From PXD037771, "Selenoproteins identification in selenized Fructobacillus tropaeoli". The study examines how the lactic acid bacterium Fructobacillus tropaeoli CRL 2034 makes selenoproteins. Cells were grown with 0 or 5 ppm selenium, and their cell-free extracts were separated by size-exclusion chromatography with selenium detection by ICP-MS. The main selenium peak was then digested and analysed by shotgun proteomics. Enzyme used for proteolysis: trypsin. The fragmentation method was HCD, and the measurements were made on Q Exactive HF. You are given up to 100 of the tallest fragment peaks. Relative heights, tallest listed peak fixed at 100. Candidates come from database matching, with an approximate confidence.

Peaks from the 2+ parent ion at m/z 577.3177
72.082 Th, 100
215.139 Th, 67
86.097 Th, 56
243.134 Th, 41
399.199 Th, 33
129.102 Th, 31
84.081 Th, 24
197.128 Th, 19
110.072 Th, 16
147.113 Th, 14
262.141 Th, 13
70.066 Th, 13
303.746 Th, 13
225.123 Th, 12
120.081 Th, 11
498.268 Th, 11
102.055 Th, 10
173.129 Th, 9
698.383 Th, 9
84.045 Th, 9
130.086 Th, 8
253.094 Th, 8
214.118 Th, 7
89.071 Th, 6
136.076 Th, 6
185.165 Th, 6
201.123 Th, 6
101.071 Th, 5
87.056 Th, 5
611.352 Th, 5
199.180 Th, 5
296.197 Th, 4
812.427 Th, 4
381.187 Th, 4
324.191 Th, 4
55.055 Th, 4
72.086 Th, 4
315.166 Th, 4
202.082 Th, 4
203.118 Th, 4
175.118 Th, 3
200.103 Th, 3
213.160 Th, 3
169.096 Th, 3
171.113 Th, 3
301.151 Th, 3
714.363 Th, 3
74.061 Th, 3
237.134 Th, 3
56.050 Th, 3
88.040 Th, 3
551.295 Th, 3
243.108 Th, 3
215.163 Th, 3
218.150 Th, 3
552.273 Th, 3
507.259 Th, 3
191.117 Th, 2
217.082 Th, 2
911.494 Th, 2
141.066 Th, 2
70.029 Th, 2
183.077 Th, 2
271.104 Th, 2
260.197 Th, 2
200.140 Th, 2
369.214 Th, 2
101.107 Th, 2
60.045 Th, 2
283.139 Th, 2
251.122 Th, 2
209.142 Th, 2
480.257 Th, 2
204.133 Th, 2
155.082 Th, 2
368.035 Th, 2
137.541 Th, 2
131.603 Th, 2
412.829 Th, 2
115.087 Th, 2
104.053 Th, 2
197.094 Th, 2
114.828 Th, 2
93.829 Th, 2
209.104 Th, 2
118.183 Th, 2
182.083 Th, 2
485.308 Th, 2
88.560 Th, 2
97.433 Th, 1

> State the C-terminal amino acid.
K, that is, lysine.

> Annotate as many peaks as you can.
147.113 → y1
262.141 → y2
399.199 → y3
498.268 → y4
611.352 → y5
698.383 → y6
812.427 → y7
911.494 → y8
243.134 → b2
129.102 → y1-18
130.086 → y1-17
381.187 → y3-18
480.257 → y4-18
225.123 → b2-18
324.191 → b3-18
102.055 → a1
215.139 → a2
173.129 → internal-SL-28
185.165 → internal-LV-28
201.123 → internal-SL
202.082 → internal-NS
209.142 → internal-VH-28
213.160 → internal-LV
214.118 → internal-VN
237.134 → internal-VH
253.094 → internal-HD
283.139 → internal-VNS-18
301.151 → internal-VNS
315.166 → internal-NSL
60.045 → imm(S)
72.082 → imm(V)
84.045 → imm(E-18)
84.081 → imm(K-17)
86.097 → imm(L/I)
87.056 → imm(N)
88.040 → imm(D)
101.107 → imm(K)
110.072 → imm(H)

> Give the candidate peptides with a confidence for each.
ELVNSLVHDK [90%]

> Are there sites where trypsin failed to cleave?
None present.

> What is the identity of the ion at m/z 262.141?
At m/z 262.141 the ion is y2, which denotes the last 2 residues (DK), charge 1+.